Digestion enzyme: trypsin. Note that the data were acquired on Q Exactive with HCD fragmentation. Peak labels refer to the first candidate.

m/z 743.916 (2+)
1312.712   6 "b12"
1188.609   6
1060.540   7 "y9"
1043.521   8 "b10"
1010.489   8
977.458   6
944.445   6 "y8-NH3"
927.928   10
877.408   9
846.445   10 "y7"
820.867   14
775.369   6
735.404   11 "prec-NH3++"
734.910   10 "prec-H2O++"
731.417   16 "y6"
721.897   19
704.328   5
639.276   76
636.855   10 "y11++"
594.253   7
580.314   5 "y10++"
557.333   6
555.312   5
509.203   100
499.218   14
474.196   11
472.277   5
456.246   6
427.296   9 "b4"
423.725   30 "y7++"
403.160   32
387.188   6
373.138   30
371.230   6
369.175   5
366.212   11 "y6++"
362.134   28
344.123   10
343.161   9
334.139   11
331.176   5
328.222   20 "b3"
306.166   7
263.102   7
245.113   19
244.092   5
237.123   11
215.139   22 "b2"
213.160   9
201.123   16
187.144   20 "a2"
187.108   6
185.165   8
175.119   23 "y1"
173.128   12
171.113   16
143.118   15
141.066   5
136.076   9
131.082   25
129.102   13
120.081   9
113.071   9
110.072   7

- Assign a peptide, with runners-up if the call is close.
  1) TILVVDDEASIRR (prob. 99%)